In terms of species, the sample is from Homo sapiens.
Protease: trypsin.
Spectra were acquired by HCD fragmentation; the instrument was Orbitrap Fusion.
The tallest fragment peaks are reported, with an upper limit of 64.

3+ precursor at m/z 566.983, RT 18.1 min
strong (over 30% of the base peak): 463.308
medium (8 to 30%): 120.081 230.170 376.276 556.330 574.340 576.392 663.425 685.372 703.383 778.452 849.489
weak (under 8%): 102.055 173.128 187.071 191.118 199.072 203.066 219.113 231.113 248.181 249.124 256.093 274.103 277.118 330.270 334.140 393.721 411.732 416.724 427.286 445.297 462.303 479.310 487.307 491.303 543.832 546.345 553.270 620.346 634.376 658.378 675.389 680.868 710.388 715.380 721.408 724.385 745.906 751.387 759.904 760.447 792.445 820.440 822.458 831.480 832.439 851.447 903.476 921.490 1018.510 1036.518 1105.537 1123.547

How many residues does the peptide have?
11 residues long.

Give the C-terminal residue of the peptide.
Lysine [K].

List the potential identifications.
ESK(tmt)EFADSISK(tmt)
Probability: 0.99

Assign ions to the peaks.
y1	376.276
y2	463.308
y3	576.392
y4	663.425
y5	778.452
y6	849.489
b3	574.340
b4	703.383
b6	921.490
b7	1036.518
b8	1123.547
y2-H2O	445.297
y5-H2O	760.447
y6-H2O	831.480
b2-H2O	199.072
b3-H2O	556.330
b4-H2O	685.372
b5-H2O	832.439
b5-H2O^2	416.724
b6-H2O	903.476
b7-H2O	1018.510
b8-H2O	1105.537
b8-H2O^2	553.270
a1	102.055
a3	546.345
a4	675.389
internal-AD	187.071
internal-FA-CO	191.118
internal-DS	203.066
internal-FA	219.113
internal-EF-CO	249.124
internal-ADS-H2O	256.093
internal-ADS	274.103
internal-EF	277.118
internal-FAD	334.140
internal-K(tmt)E	487.307
internal-K(tmt)EF	634.376
internal-SK(tmt)EF	721.408
immonium F	120.081
tag ion	230.170